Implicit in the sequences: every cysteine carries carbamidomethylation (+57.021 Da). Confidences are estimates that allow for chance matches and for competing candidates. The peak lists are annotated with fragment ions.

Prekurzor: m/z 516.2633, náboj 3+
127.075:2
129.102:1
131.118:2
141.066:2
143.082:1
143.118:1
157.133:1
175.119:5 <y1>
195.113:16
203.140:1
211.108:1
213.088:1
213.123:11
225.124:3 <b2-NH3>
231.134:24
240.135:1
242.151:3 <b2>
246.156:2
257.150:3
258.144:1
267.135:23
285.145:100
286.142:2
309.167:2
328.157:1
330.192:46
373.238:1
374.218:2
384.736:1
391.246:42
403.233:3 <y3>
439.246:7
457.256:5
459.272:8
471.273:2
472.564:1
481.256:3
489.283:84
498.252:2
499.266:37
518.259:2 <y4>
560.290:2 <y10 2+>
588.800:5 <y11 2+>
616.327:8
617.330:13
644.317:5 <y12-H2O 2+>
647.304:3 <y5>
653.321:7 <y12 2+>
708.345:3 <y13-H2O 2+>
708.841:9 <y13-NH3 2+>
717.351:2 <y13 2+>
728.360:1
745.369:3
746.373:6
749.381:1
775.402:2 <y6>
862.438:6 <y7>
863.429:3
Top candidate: IQEGSGLSKEDIDR (confidence 0.90)
Modified residues: none
Chemical formula: C63H107N19O26
Calculated mass: 1545.7635 Da
Intensity explained: 11%
Bond coverage: 10 of 13
Species: Mycobacterium tuberculosis

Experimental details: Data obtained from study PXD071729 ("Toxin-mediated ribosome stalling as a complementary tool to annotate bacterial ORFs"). Sample organism: Mycobacterium tuberculosis H37Rv. Digestion enzyme: trypsin. The instrument in this experiment was Orbitrap Eclipse.